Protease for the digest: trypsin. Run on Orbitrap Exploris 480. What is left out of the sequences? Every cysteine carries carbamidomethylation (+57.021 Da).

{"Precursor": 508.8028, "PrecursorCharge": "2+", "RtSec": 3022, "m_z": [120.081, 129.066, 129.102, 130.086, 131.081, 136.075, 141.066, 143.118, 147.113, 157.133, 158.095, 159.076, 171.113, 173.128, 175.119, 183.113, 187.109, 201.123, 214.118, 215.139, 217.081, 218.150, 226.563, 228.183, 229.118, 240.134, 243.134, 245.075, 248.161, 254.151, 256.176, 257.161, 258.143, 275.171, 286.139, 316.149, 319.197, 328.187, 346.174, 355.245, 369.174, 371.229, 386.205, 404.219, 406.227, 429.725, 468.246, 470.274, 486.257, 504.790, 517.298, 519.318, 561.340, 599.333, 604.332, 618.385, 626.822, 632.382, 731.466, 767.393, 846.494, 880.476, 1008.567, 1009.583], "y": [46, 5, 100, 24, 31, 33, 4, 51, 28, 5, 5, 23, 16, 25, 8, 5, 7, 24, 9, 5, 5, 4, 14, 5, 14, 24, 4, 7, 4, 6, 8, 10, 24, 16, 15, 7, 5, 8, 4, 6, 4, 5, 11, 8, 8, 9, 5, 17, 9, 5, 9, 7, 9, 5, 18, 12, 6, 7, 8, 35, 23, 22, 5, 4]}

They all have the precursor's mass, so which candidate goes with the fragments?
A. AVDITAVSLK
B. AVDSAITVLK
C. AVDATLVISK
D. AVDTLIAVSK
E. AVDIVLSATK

Candidate E.

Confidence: very high
Fragment assignments: y1 147.113; y2 248.161; y3 319.197; y4 406.227; y5 519.318; y6 618.385; y7 731.466; y8 846.494; b2 171.113; b3 286.139; y1-H2O 129.102; y1-NH3 130.086; a2 143.118; a3 258.143; internal VDI 328.187; internal VLSA 371.229
Another precursor seems to contribute: ASLDEKIYSLEQK/3 at m/z 508.60, with b2 159.076; y2 275.171; y4 517.298; y5 604.332; y6 767.393; y7 880.476; y8 1008.567